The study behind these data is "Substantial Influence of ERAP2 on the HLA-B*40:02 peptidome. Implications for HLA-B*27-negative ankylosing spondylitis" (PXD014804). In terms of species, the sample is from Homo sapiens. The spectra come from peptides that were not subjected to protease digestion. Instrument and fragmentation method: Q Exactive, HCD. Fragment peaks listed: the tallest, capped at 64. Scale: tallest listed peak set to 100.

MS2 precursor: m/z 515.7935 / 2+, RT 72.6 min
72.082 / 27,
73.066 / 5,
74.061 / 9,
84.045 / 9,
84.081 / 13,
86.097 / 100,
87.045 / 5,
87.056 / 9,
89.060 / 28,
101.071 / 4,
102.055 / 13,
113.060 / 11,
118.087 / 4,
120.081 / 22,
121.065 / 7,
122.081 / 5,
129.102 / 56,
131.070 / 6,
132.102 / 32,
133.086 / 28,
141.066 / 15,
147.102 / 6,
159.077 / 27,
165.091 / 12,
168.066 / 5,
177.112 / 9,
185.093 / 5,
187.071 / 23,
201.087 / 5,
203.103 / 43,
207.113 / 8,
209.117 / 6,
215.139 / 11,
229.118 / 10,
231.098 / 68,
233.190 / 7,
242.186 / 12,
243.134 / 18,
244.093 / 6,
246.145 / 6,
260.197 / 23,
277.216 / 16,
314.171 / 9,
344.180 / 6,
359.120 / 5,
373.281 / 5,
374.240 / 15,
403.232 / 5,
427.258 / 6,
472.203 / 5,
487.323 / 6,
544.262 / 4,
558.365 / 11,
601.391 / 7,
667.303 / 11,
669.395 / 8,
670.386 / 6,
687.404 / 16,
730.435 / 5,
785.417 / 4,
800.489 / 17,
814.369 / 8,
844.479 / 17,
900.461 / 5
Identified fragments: y1 +L 132.102, y2 +N 246.145, y3 +K 374.240, y4 +L 487.323, y5 +A 558.365, y6 +E 687.404, y7 +I 800.489, b2 +TE 231.098, b3 +I 344.180, b5 +EA 544.262, y2-NH3 229.118, y6-H2O 669.395, a1 74.061, a2 203.103, int. IEA 314.171, int. IEAL 427.258, imm. E-H2O 84.045, imm. K-NH3 84.081, imm. L/I 86.097, imm. N 87.056, imm. E 102.055
Peptide matches:
- TEIEALKNL, highly likely
Modified residues: none | Mass error: +1.8 ppm | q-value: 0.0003 | Protein match: Maternal embryonic leucine zipper kinase (MELK, Q14680) | Location: 56-64 | Organism: Homo sapiens | Measured neutral mass: 1029.572 Da | Residues the ladder does not order: T1-E2